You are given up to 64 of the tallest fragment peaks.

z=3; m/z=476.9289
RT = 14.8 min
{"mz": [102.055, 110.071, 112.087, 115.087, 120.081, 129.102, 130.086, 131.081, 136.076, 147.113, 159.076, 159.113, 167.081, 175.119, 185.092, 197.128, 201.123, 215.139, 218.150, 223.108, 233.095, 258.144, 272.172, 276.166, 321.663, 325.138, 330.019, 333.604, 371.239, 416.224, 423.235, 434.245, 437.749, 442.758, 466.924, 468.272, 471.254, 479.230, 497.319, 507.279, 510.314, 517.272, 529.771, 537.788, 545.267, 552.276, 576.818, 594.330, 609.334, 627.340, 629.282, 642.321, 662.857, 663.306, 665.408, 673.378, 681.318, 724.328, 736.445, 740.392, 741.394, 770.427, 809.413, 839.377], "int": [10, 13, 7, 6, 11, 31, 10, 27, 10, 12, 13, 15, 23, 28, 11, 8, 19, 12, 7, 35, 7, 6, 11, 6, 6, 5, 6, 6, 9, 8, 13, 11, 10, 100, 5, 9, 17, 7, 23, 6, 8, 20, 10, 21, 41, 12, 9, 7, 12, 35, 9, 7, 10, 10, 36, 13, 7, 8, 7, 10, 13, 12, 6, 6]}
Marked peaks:
175.119	y(1) +R
272.172	y(2) +P
371.239	y(3) +V
442.758	y(7)^2
507.279	y(8)^2 +E
159.076	b(2) +SA
416.224	b(4) +TR
545.267	b(5) +E
642.321	b(6) +P
321.663	b(6)^2
529.771	b(9)^2 +PYR
510.314	y(4)-17
673.378	y(5)-17
770.427	y(6)-17
434.245	y(7)-17^2
576.818	y(9)-17^2
627.340	y(10)-17^2
662.857	y(11)-17^2
131.081	a(2)
517.272	a(5)
471.254	precursor-17^3
197.128	int VP
102.055	imm(E)
112.087	imm(R-17)
136.076	imm(Y)
Candidate: SATREPPYRVPR
Confidence: 99%
PTMs: none
Formula: C62H101N21O18
Precursor mass error: +1.1 ppm
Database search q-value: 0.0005
From protein: Matrin-3 (MATR3, P43243)

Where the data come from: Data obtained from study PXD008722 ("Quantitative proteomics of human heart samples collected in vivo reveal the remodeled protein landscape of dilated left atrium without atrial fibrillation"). The specimen is from Homo sapiens. Conditions of this sample: material: right atrium biopsy; clinical group: mitral valve regurgitation; fraction: 7. The enzyme used for digestion was trypsin. MS instrument: Q Exactive | fragmentation: HCD.